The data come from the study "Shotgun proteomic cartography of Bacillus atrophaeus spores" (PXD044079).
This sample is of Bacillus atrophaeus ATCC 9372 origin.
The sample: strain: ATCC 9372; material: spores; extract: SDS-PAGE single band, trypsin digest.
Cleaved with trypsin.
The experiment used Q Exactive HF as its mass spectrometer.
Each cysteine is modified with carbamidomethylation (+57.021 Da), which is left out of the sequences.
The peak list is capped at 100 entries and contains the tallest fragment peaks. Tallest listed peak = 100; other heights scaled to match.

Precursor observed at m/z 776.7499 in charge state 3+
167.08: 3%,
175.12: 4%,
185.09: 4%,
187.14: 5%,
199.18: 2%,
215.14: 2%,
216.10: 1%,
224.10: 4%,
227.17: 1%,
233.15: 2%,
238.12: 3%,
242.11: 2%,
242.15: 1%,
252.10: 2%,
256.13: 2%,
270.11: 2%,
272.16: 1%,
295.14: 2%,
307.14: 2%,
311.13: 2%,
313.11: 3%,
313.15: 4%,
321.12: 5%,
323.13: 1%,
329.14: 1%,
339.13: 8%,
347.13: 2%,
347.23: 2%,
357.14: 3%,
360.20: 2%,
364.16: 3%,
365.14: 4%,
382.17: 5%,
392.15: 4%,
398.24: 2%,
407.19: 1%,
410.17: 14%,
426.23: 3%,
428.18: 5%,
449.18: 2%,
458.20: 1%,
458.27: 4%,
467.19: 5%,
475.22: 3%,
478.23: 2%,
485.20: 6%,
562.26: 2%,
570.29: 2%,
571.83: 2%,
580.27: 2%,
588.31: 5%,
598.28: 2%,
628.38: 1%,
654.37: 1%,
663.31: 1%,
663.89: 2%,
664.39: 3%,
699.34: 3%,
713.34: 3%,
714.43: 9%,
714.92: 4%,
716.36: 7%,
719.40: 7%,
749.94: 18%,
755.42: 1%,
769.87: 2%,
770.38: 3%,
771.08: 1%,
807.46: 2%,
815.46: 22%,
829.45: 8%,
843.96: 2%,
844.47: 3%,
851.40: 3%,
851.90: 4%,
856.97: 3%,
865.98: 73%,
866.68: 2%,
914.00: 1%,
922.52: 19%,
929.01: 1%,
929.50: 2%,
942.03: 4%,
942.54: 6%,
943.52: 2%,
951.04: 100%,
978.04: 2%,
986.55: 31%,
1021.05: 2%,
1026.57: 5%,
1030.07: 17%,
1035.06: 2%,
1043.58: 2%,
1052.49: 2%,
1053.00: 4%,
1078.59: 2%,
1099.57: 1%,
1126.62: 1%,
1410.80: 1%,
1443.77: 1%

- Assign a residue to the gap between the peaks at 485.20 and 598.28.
  Subtraction gives 113.08, which matches the residue mass of leucine or isoleucine (L/I) (113.08).

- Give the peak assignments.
  175.12 [y1]; 458.27 [y4]; 1043.58 [y10]; 571.83 [y11(2+)]; 628.38 [y12(2+)]; 663.89 [y13(2+)]; 714.43 [y14(2+)]; 749.94 [y15(2+)]; 815.46 [y16(2+)]; 865.98 [y17(2+)]; 922.52 [y18(2+)]; 951.04 [y19(2+)]; 986.55 [y20(2+)]; 1030.07 [y21(2+)]; 1078.59 [y22(2+)]; 719.40 [y22(3+)]; 270.11 [b3]; 357.14 [b4]; 428.18 [b5]; 485.20 [b6]; 598.28 [b7]; 699.34 [b8]; 654.37 [y6-NH3]; 755.42 [y7-NH3]; 1026.57 [y10-NH3]; 1410.80 [y14-NH3]; 856.97 [y17-H2O(2+)]; 914.00 [y18-NH3(2+)]; 942.03 [y19-H2O(2+)]; 978.04 [y20-NH3(2+)]; 1021.05 [y21-H2O(2+)]; 252.10 [b3-H2O]; 339.13 [b4-H2O]; 410.17 [b5-H2O]; 467.19 [b6-H2O]; 580.27 [b7-H2O]; 242.11 [a3]; 329.14 [a4]; 570.29 [a7]; 771.08 [precursor-NH3(3+)]; 167.08 [int. PS-H2O]; 185.09 [int. PS]; 187.14 [int. IT-CO]; 215.14 [int. IT]; 216.10 [int. SAG]; 238.12 [int. PSA-H2O]; 242.15 [int. AGI]; 256.13 [int. PSA]; 313.15 [int. GPSA]; 426.23 [int. PSAGI]; 664.39 [y13(2+) 13C]; 942.54 [y19-H2O(2+) 13C]

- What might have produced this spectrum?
  DGPSAGITMATALVSALTGRPVSR
Certainty: 0.99
Other candidates: none close